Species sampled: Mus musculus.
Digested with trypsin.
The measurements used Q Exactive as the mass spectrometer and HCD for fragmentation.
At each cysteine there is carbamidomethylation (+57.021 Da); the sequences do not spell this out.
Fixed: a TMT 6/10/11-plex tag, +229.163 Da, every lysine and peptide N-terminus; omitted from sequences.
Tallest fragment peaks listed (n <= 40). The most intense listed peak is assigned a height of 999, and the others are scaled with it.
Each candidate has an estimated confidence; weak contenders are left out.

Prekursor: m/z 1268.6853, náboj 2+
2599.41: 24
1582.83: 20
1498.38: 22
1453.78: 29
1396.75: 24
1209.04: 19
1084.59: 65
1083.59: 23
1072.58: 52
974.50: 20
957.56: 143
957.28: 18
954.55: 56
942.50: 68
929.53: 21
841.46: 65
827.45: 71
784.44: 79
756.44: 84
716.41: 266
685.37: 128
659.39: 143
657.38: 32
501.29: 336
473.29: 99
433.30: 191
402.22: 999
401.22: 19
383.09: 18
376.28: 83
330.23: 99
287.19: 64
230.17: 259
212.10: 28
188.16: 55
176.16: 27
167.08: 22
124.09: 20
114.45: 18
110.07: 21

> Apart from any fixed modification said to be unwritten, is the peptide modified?
No, none to report.

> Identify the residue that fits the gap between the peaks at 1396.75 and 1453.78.
The gap equals 57.03 and corresponds to glycine (G), which has a residue mass of 57.02.

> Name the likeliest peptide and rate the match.
GDVPSVGLEGPNIDLQGPEGK
Assignment confidence: 99%

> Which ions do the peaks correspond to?
b2+ at 402.22 | b3+ at 501.29 | y5+ at 716.41 | intact tag at 230.17 | y2+ at 433.30 | y7+ at 957.56 | y4+ at 659.39 | b5+ at 685.37 | a3+ at 473.29 | a6+ at 756.44 | y1+ at 376.28 | b6+ at 784.44 | y6-NH3+ at 827.45 | b7+ at 841.46 | b1+ at 287.19 | b8+ at 954.55 | y8+ at 1072.58 | a5+ at 657.38 | y12+ at 1453.78 | internal PN at 212.10 | y11+ at 1396.75 | b9+ at 1083.59 | y13+ at 1582.83

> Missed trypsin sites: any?
None.

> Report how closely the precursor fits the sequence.
We calculate m/z 1268.6866, so the error is -1.0 ppm.